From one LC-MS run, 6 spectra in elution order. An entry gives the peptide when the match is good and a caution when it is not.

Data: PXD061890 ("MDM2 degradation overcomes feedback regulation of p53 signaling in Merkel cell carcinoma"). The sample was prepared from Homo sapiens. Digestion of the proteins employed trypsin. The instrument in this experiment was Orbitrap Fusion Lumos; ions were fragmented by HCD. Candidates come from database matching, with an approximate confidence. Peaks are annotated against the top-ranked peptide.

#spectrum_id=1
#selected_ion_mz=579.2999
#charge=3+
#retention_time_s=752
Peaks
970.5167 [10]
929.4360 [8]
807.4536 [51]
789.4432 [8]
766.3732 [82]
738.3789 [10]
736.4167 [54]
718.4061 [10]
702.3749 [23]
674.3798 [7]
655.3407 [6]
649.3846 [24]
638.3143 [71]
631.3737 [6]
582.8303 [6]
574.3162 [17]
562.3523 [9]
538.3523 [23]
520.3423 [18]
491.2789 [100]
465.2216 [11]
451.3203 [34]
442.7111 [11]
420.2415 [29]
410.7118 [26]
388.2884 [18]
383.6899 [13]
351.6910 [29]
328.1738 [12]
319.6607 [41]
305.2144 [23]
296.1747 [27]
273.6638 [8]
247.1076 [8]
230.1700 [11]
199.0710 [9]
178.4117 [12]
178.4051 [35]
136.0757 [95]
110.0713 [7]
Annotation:
451.3203 → y1
538.3523 → y2
649.3846 → y3
736.4167 → y4
807.4536 → y5
970.5167 → y6
420.2415 → b1
491.2789 → b2
638.3143 → b3
766.3732 → b4
929.4360 → b5
520.3423 → y2-H2O
631.3737 → y3-H2O
718.4061 → y4-H2O
789.4432 → y5-H2O
574.3162 → b3-CH4SO
702.3749 → b4-CH4SO
738.3789 → a4
199.0710 → internal-SE[-18.0106]
136.0757 → imm(Y)
305.2144 → cleaved tag
Matches:
1) [+304.2071]-DAM[+15.9949]QYASE[-18.0106]SK[+304.2071] | 60%
2) [+304.2071]-DAM[+15.9949]QYASES[-18.0106]K[+304.2071] | 30%

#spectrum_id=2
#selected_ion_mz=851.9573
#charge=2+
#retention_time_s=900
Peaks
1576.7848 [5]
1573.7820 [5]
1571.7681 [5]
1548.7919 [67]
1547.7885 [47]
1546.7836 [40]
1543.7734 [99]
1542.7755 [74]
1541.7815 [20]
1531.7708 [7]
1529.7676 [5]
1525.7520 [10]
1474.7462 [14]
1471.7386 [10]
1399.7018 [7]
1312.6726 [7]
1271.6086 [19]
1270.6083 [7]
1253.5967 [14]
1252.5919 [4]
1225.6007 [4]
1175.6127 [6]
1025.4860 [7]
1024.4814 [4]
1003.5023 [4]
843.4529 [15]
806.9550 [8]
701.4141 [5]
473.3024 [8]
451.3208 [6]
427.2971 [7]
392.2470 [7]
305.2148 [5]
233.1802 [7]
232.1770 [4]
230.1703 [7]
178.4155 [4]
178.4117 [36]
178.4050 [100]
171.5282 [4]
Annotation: none made
Matches: unidentified

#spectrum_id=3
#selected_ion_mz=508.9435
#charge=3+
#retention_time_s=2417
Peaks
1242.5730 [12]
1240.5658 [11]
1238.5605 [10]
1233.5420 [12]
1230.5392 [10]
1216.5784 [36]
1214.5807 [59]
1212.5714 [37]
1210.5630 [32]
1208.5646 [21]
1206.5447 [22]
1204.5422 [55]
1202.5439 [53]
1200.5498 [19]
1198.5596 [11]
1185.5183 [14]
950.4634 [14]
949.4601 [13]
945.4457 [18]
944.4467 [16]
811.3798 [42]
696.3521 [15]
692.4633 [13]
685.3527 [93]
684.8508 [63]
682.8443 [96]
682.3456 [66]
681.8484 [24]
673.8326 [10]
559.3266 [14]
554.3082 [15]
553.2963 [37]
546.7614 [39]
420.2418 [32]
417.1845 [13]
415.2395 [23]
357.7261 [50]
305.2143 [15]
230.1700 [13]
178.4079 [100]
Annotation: none made
Matches: unknown

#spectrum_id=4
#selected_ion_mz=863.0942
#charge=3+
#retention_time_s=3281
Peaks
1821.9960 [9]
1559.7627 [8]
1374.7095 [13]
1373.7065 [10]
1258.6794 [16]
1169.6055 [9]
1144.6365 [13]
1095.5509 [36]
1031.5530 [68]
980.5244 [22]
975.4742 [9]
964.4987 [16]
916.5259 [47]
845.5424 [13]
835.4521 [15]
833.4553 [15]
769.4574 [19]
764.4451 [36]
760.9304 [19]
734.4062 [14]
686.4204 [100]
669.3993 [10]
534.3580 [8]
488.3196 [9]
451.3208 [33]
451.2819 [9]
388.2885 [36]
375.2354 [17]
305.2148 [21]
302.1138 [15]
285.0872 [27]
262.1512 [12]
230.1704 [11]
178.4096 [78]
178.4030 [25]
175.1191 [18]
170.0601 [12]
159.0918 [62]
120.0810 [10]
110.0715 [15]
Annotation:
175.1191 → y1
262.1512 → y2
375.2354 → y3
488.3196 → y4
686.4204 → y6
833.4553 → y7
980.5244 → y8
1095.5509 → y9
302.1138 → b2
964.4987 → b5
669.3993 → y6-NH3
769.4574 → y7-CH4SO
916.5259 → y8-CH4SO
1031.5530 → y9-CH4SO
1144.6365 → y10-CH4SO
1258.6794 → y11-CH4SO
1373.7065 → y12-CH4SO
1559.7627 → y14-CH4SO
734.4062 → internal-K[+304.2071]GED
120.0810 → imm(F)
159.0918 → imm(W)
305.2148 → cleaved tag
1374.7095 → y12-CH4SO isotope
Matches:
1) WDETK[+304.2071]GEDNIDFM[+15.9949]PTILSR | 99%
Cleavages seen: 10 of 18

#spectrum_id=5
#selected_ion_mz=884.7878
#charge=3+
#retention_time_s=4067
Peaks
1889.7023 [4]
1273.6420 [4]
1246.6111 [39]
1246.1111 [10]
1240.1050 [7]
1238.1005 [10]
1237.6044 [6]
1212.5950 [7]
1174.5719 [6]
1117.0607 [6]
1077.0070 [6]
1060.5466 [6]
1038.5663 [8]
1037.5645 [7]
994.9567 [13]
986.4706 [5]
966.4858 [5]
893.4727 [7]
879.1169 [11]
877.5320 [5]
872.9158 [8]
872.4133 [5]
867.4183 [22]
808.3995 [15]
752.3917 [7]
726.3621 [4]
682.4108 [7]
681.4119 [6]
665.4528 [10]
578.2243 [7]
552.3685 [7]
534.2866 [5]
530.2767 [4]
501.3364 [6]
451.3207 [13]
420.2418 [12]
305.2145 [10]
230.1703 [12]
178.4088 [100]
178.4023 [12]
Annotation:
451.3207 → y1
552.3685 → y2
665.4528 → y3
877.5320 → y5
1037.5645 → y6
1174.5719 → y7
1273.6420 → y8
893.4727 → y13²⁺
1117.0607 → y17²⁺
420.2418 → b1
534.2866 → b2
752.3917 → b4
867.4183 → b5
966.4858 → b6
879.1169 → precursor-NH3³⁺
305.2145 → cleaved tag
1038.5663 → y6 isotope
Matches:
1) [+304.2071]-DNFADVQVSVVDC[+57.0215]PDLTK[+304.2071] with a sodium ion in place of a proton (+21.982 Da); the site is not settled | 90%

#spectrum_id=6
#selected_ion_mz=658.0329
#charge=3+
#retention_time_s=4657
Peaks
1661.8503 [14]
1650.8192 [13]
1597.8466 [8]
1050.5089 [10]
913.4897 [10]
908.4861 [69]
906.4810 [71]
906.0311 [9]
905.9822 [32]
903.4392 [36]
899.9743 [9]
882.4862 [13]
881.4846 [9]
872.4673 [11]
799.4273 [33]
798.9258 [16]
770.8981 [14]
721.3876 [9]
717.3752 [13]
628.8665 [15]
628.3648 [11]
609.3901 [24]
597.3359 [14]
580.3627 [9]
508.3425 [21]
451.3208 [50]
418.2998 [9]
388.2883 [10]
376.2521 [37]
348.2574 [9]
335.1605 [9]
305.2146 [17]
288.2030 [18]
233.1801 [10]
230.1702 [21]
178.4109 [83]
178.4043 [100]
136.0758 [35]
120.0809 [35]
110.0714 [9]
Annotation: none made
Matches: unidentified